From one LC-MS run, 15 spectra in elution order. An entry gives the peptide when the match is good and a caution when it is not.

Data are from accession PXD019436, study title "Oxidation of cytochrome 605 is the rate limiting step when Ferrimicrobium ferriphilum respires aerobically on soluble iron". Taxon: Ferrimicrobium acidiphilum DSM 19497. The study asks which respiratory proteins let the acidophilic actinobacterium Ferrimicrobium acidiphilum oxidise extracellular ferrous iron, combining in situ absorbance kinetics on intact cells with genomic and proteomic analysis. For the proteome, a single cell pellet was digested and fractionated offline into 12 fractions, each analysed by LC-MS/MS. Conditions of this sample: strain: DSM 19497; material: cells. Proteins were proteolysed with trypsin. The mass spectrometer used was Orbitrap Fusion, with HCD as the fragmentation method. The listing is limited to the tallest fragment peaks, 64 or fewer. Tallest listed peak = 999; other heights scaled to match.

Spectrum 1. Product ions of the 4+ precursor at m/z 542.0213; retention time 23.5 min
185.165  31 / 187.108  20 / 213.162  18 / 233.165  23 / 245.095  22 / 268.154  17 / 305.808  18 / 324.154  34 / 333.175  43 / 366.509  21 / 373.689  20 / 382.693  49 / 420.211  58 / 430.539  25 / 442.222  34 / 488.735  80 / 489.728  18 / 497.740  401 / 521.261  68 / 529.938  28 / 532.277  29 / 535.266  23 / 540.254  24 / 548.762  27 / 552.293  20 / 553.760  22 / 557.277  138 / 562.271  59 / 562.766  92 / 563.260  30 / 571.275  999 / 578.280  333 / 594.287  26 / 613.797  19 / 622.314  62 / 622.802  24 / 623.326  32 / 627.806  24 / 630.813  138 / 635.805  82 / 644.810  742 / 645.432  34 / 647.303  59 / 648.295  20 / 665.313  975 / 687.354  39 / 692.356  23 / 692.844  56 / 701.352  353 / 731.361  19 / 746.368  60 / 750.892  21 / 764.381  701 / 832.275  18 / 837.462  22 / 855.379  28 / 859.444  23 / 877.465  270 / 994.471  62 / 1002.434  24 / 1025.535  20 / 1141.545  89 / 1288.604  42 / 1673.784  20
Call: TGKPHSNGSQFFIVSGTSGEK (90%)
Theoretical neutral mass: 2164.0549 Da; Bonds covered: 9 of 20
Fragment matches: y3 at 333.18, y4 at 420.21, y5 at 521.26, y6 at 578.28, y7 at 665.31, y8 at 764.38, y8++ at 382.69, y9 at 877.47, b10 at 994.47, b10++ at 497.74, b11 at 1141.55, b11++ at 571.28, b12 at 1288.60, b12++ at 644.81, b13++ at 701.35, b14++ at 750.89, b15+++ at 529.94, y7-H2O at 647.30, y7-H2O++ at 324.15, y8-H2O at 746.37, y8-H2O++ at 373.69, b10-H2O++ at 488.74, b11-H2O++ at 562.27, b11-NH3++ at 562.77, b12-H2O++ at 635.81, b13-NH3++ at 692.84, int IV-CO at 185.17, int VS at 187.11, int IV at 213.16

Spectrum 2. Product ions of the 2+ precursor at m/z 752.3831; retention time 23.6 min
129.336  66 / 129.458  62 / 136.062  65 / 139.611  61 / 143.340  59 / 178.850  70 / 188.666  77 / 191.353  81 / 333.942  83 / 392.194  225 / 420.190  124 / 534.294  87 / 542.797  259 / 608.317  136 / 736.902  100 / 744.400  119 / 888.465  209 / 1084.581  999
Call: GYAGAPVGSPIYHSK (60%) / other (40%)
Fragment matches: y6 at 744.40, y8 at 888.47, y10 at 1084.58, y10++ at 542.80, b5 at 420.19, a5 at 392.19

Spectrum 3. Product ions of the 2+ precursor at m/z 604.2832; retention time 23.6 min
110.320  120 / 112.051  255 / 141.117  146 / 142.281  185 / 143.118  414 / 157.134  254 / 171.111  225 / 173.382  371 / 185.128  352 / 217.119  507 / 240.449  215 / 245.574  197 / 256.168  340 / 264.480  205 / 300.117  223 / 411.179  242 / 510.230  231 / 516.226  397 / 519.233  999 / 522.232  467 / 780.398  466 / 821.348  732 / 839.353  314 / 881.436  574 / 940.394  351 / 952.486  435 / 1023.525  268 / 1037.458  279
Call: GIPTDAHPSDPT (80%) / other (20%)
Fragment matches: y2 at 217.12, y5 at 516.23, y8 at 839.35, y9 at 940.39, y10 at 1037.46, y10++ at 519.23, b2 at 171.11, y8-H2O at 821.35, y8-H2O++ at 411.18, y10-H2O++ at 510.23, a2 at 143.12, int PSD at 300.12, int PTDAH at 522.23

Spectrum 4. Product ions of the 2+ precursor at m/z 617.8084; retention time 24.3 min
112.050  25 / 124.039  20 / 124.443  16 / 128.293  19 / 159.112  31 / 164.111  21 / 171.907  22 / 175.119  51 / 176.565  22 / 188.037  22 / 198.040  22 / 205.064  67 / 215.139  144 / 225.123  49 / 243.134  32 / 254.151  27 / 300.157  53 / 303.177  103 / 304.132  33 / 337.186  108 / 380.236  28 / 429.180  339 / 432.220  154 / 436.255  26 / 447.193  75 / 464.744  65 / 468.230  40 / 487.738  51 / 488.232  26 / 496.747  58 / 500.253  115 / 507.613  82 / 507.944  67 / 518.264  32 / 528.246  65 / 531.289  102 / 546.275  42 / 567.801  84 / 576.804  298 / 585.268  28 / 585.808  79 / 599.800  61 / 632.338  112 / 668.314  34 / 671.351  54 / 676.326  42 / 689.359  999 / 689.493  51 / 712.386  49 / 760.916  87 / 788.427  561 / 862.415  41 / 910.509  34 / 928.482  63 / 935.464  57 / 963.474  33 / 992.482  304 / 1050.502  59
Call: Q[+0.9840]LGM[+15.9949]VGTVEQR (99%)
Theoretical neutral mass: 1233.6023 Da; Bonds covered: 9 of 10
Fragment matches: y1 at 175.12, y2 at 303.18, y3 at 432.22, y4 at 531.29, y5 at 632.34, y6 at 689.36, y7 at 788.43, y8 at 935.46, y8++ at 468.23, y9 at 992.48, y9++ at 496.75, b2 at 243.13, b3 at 300.16, b4 at 447.19, y6-H2O at 671.35, y9-CH4SO at 928.48, y9-CH4SO++ at 464.74, y9-H2O++ at 487.74, y9-NH3++ at 488.23, b2-H2O at 225.12, b4-H2O at 429.18, b5-H2O at 528.25, b6-H2O at 585.27, a2 at 215.14, parent-CH4SO++ at 585.81, int GM[+15.9949] at 205.06, int GM[+15.9949]V at 304.13

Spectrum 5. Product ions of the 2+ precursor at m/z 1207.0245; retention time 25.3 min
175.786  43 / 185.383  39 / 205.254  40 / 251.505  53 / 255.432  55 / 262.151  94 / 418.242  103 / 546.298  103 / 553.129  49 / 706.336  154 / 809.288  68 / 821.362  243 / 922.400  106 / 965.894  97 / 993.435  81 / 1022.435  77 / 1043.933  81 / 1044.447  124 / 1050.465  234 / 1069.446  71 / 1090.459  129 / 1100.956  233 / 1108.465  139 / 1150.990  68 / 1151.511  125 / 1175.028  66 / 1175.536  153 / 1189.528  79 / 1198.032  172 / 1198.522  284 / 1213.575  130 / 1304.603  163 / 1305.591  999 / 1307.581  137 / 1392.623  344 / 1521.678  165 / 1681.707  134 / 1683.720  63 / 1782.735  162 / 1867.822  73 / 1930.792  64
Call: LVN[+0.9840]GVM[+15.9949]TC[+57.0215]ESPGTGATN[+0.9840]C[+57.0215]GAGVSR (90%)
Theoretical neutral mass: 2412.0356 Da; Bonds covered: 15 of 23
Fragment matches: y2 at 262.15, y4 at 418.24, y6 at 546.30, y7 at 706.34, y8 at 821.36, y9 at 922.40, y10 at 993.44, y11 at 1050.47, y12 at 1151.51, y14 at 1305.59, y15 at 1392.62, y16 at 1521.68, y17 at 1681.71, y18 at 1782.74, y22++ at 1100.96, b10 at 1108.47, b10-H2O at 1090.46, parent-CH4SO++ at 1175.03, parent-H2O++ at 1198.03, parent-NH3++ at 1198.52, parent-CH4SO++ 13C at 1175.54

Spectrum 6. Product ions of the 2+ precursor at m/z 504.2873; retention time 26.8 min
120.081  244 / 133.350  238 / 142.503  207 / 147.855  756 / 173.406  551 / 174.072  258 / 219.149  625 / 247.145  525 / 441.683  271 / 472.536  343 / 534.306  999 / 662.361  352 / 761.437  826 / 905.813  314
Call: VFVQPYVR (85%) / other (15%)
Theoretical neutral mass: 1006.5600 Da; Bonds covered: 3 of 7
Fragment matches: y4 at 534.31, y5 at 662.36, y6 at 761.44, b2 at 247.15, a2 at 219.15, imm F at 120.08

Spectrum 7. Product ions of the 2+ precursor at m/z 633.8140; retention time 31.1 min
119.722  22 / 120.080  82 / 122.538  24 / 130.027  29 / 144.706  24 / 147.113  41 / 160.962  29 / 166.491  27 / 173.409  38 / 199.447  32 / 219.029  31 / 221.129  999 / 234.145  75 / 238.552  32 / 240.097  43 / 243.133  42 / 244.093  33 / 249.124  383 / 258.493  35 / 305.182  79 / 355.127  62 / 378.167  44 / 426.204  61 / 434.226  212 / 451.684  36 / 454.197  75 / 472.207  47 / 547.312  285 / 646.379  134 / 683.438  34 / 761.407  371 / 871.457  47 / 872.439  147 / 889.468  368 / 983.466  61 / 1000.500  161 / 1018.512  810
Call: TFEQDVIEASK (99%)
Theoretical neutral mass: 1265.6139 Da; Bonds covered: 9 of 10
Fragment matches: y1 at 147.11, y2 at 234.15, y3 at 305.18, y4 at 434.23, y5 at 547.31, y6 at 646.38, y7 at 761.41, y8 at 889.47, y9 at 1018.51, b2 at 249.12, b3 at 378.17, y8-H2O at 871.46, y8-NH3 at 872.44, y9-H2O at 1000.50, a2 at 221.13, int IE at 243.13, int QD at 244.09, int EQDV at 472.21, imm F at 120.08

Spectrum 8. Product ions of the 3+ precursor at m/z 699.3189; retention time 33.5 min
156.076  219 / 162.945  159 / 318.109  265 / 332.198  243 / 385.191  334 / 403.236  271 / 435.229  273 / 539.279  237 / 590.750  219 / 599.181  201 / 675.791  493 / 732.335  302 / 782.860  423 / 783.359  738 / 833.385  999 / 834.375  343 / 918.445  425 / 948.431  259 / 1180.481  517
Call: EMGITTIAVYSDADRDAMH (90%)
Theoretical neutral mass: 2094.9350 Da; Bonds covered: 8 of 18
Fragment matches: y1 at 156.08, y10 at 1180.48, y10++ at 590.75, y12++ at 675.79, y13++ at 732.34, y14++ at 782.86, y15++ at 833.39, y17++ at 918.45, b3 at 318.11, y14++ 13C at 783.36

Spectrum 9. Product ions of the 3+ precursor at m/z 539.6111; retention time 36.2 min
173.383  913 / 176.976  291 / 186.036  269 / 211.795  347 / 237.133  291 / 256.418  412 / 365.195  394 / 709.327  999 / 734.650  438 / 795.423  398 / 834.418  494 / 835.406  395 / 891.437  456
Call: VHQPFVSLGTDGFGR (85%) / other (15%)
Theoretical neutral mass: 1615.8107 Da; Bonds covered: 4 of 14
Fragment matches: y7 at 709.33, b2 at 237.13, b3 at 365.20, b7 at 795.42, y9-H2O at 891.44

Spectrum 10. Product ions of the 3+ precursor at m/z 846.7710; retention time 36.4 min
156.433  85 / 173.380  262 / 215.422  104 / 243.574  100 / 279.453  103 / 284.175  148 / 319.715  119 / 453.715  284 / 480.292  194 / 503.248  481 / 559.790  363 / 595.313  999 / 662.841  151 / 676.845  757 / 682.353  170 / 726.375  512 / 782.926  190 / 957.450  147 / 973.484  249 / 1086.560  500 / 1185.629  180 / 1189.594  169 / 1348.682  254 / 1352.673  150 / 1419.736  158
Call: VAFHEGGHAVLAYVLQYSDPVHK at M+1 (99%)
Theoretical neutral mass: 2536.2863 Da; Bonds covered: 11 of 22
Fragment matches: y2 at 284.18, y4 at 480.29, y5 at 595.31, y6 at 682.35, y8 at 973.48, y9 at 1086.56, y10 at 1185.63, y11 at 1348.68, y12 at 1419.74, b9++ at 453.72, b10++ at 503.25, b11++ at 559.79, b12 at 1189.59, b13 at 1352.67, b13++ at 676.85, b14++ at 726.38, b15++ at 782.93

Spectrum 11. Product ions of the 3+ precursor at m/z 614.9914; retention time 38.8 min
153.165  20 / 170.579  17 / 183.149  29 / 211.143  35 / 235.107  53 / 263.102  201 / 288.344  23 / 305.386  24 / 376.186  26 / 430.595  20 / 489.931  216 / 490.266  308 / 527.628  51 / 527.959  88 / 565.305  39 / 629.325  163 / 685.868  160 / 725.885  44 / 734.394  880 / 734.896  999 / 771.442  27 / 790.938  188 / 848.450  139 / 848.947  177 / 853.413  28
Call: FDLPIEELDLTERPR (90%)
Theoretical neutral mass: 1841.9523 Da; Bonds covered: 6 of 14
Fragment matches: y6 at 771.44, y10++ at 629.33, y11++ at 685.87, y12++ at 734.39, y12+++ at 489.93, y13++ at 790.94, y13+++ at 527.63, y14++ at 848.45, b2 at 263.10, b3 at 376.19, y12-NH3++ at 725.89, a2 at 235.11, int LP-CO at 183.15, int LP at 211.14, y12+++ 13C at 490.27, y13+++ 13C at 527.96, y12++ 13C at 734.90, y14++ 13C at 848.95

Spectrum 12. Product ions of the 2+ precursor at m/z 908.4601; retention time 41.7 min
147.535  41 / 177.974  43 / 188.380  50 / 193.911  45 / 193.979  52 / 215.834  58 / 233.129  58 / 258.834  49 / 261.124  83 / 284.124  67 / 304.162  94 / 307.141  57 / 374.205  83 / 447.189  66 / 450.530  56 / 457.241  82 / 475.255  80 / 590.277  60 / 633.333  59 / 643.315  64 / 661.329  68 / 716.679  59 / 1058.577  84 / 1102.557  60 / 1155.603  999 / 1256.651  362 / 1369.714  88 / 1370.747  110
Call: DAPYLTPGGVLDVVDER (90%)
Theoretical neutral mass: 1814.9050 Da; Bonds covered: 5 of 16
Fragment matches: y2 at 304.16, y11 at 1155.60, y12 at 1256.65, b3 at 284.12, b4 at 447.19, b6-H2O at 643.32, int PY-CO at 233.13, int PY at 261.12, int PYL at 374.21, int PYLT at 475.26

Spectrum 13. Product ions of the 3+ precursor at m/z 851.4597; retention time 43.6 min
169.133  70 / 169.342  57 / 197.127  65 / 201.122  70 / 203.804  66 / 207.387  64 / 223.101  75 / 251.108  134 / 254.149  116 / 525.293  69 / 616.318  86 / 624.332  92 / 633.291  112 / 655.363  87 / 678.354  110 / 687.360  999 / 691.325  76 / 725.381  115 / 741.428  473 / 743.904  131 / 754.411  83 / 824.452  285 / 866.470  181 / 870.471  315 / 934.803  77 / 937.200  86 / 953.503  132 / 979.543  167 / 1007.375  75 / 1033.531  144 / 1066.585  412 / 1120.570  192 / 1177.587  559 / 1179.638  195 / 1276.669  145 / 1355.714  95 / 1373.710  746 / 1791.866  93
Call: ISPQVAEVLEIPVGSYEPNQ[+0.9840]LIR (50%) / ISPQVAEVLEIPVGSYEPN[+0.9840]QLIR (45%)
The fragments leave the site open.
Fragment matches, assuming the first: y6 at 741.43, y7 at 870.47, y8 at 1033.53, y9 at 1120.57, y10 at 1177.59, y11 at 1276.67, y12 at 1373.71, y12++ at 687.36, y13++ at 743.90, b2 at 201.12, b7 at 725.38, b8 at 824.45, b10 at 1066.59, y12-H2O at 1355.71, y12-H2O++ at 678.35, int PV-CO at 169.13, int PV at 197.13, int PVG at 254.15, int PVGSYE at 633.29

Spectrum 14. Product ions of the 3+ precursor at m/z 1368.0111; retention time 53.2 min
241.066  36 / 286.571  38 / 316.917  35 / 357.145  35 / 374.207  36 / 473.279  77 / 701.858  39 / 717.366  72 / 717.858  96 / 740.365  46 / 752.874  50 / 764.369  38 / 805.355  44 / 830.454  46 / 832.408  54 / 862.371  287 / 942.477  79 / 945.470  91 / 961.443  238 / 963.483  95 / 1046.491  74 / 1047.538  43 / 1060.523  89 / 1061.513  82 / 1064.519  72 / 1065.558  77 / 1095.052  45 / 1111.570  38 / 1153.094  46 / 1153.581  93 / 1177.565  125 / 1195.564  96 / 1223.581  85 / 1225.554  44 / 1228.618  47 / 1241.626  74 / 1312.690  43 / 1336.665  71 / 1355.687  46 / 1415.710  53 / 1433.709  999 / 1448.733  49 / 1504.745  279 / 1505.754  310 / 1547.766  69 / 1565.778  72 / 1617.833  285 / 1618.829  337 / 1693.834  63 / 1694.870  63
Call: SEWETIFRTLVQQSPGVSASDMFAPLEM[+15.9949]IATELASSR at M+1 (60%) / other (40%)
Fragment matches: y11 at 1223.58, y12 at 1336.67, y13 at 1433.71, y13++ at 717.37, y14 at 1504.75, y14++ at 752.87, b13 at 1618.83, b22++ at 1225.55, y13-H2O at 1415.71, y14 13C at 1505.75

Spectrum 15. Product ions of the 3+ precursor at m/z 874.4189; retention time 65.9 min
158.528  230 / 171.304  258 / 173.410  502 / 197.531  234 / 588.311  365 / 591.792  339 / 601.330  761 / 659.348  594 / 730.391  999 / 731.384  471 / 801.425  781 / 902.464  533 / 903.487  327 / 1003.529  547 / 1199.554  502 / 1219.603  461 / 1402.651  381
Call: SWEHGVFLGSVMASETTAAAEGAVGR at M+1 (90%)
Theoretical neutral mass: 2619.2388 Da; Bonds covered: 7 of 25
Fragment matches: y6 at 588.31, y7 at 659.35, y8 at 730.39, y9 at 801.43, y10 at 902.46, y11 at 1003.53, y13 at 1219.60